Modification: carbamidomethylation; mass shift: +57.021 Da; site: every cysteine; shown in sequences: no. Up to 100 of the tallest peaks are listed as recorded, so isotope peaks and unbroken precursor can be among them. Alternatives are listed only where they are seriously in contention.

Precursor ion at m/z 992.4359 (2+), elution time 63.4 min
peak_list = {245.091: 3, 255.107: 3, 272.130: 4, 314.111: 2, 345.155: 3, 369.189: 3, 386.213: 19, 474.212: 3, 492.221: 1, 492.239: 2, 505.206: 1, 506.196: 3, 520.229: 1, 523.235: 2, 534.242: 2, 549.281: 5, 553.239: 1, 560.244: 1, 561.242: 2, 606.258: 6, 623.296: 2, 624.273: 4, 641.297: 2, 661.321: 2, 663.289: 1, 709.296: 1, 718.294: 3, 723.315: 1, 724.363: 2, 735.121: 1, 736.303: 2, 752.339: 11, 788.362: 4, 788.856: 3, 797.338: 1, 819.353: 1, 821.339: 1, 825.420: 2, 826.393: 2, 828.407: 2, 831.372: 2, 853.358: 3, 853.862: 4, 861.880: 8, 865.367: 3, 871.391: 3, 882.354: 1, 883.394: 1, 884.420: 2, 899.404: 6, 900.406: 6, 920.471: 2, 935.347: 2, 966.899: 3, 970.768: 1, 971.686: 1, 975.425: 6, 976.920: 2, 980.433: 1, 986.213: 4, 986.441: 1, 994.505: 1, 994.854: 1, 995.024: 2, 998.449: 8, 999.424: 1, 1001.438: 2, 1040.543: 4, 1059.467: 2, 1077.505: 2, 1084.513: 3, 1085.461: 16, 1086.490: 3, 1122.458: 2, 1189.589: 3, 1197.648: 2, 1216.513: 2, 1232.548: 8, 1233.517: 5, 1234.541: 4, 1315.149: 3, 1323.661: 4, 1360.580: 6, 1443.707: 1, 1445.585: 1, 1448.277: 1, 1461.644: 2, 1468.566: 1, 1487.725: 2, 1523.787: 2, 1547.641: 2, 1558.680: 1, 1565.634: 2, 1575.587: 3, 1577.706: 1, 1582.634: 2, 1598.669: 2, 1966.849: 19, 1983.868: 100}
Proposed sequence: FNFNTQFSN[+0.9840]GYNYPNR
Match confidence: 95%
Monoisotopic mass: 1982.8547 Da | Mass error: +1.3 ppm | Share of listed intensity explained: 60% | Protein: DUF3078 domain-containing protein (SAMN05444388_101411, A0A1M5GH43) | Residues: 132-147 | Organism: Flavobacterium johnsoniae | Order not fixed by the main ion series: F1-N2, Y11-N12, P14-R16
Matched peaks: [(245.091, "b2-NH3"), (272.130, "y2-NH3"), (369.189, "y3-NH3"), (386.213, "y3"), (506.196, "b4-NH3"), (523.235, "b4"), (534.242, "y9-H2O(2+)"), (549.281, "y4"), (606.258, "b5-H2O"), (624.273, "b5"), (752.339, "b6"), (788.362, "y13(2+)"), (826.393, "y6"), (853.358, "y14-NH3(2+)"), (853.862, "y14-NH3(2+)+i"), (861.880, "y14(2+)"), (883.394, "y7"), (899.404, "b7"), (900.406, "b7+i"), (986.441, "b8"), (998.449, "y8"), (1085.461, "y9"), (1232.548, "y10"), (1360.580, "y11"), (1461.644, "y12"), (1558.680, "y13-NH3"), (1598.669, "b13"), (1983.868, "precursor")]

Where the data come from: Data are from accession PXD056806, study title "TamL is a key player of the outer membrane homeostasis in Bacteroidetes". Sample source (organism): Flavobacterium johnsoniae. Recorded for this sample: medium: CYE medium. Peptides were produced with trypsin as the protease. Measurements were performed with timsTOF Pro as the instrument.